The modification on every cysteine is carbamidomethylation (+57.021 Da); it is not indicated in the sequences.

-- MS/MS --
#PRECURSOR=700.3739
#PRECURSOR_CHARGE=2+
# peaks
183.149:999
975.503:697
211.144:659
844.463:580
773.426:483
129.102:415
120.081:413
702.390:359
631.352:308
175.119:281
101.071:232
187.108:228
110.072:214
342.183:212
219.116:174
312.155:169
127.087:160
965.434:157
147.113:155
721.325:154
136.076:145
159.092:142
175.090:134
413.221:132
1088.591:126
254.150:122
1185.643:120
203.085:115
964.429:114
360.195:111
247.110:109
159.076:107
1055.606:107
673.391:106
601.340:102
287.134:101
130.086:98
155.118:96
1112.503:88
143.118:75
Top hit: DVPIMAAAGTNAIR - confident, 99%
Formula: C59H102N18O19S | Error: +3.1 ppm | Source protein: 1,3-beta-glucanosyltransferase (gel-3, Q1K677) | Protein's organism: Neurospora crassa | Precursor neutral mass: 1398.733 Da | Residues whose order the peaks leave open: D1-V2, G9-I13
Labelled peaks:
y10: 975.503
y9: 844.463
y8: 773.426
y7: 702.390
y6: 631.352
y1: 175.119
a2: 187.108
int. PIM: 342.183
b3: 312.155
int. PIMA: 413.221
y11: 1088.591
y12: 1185.643
int. TNA: 287.134

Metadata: This one is from Neurospora crassa. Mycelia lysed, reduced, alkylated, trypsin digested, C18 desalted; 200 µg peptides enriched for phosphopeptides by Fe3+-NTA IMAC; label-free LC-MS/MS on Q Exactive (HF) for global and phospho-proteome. Sample conditions: strain: FGSC 2489; genotype: wild type; medium: Vogel's salts, pre-grown on 2% sucrose; treatment: glucomannodextrins; dose: 2 mM; time: 2 minute. Digestion of the proteins employed trypsin.